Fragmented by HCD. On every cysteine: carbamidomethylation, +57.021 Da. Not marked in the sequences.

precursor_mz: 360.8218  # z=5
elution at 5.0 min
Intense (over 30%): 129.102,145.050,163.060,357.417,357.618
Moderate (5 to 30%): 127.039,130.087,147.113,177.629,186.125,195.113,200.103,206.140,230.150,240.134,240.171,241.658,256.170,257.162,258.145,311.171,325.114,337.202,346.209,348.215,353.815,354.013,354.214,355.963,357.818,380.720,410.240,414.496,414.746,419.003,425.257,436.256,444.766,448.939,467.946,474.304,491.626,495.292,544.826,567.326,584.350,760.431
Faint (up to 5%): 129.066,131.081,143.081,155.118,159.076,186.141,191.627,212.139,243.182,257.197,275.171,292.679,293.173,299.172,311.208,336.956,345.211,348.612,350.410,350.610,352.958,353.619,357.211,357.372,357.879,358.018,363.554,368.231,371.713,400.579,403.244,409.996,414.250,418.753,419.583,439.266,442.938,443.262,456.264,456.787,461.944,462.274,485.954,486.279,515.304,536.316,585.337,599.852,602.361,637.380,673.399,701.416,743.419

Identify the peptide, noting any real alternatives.
#1 KKAAGAGKVTKSAQKAQK [confident]

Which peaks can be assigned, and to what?
129.102  b2^2
357.417  parent-NH3^5
357.618  parent-NH3^5 13C
357.818  parent-NH3^5 13C2
425.257  y12^3
346.209  y3
544.826  y10^2
467.946  y14^3
495.292  y9^2
186.125  int GK
147.113  y1
760.431  y7
130.087  y1-NH3
380.720  y7^2
337.202  y6^2
230.150  int TK
474.304  y4
444.766  y8^2
257.162  y2-H2O
491.626  y15^3
448.939  y13^3
348.215  b8-NH3^2
567.326  b7-NH3
258.145  y2-NH3
200.103  int AQ
436.256  y8-NH3^2
584.350  b7
240.171  b2-NH3
292.679  b7^2
673.399  y6
143.081  int AA
311.208  b3-NH3
358.018  parent-NH3^5 13C3
439.266  b5-NH3
602.361  y5
131.081  int SA-CO
536.316  y10-NH3^2
129.066  int AG
637.380  y12^2
159.076  int SA
212.139  int TK-H2O
585.337  y5-NH3
515.304  y16^3
191.627  b4-NH3^2
363.554  y10^3
701.416  y14^2
442.938  b14^3
275.171  y2
293.173  y5-NH3^2
486.279  y9-H2O^2
456.787  b10^2
371.713  y7-H2O^2
257.197  b2

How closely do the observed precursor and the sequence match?
Error -0.8 ppm vs. calculated m/z 360.8221.

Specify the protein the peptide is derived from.
Elongation factor 1-alpha 1 (EEF1A1, P68104), residues 443 to 460 (not unique: other genes encoding it, 1).

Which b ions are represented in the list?
b2, b7, b10 and b14.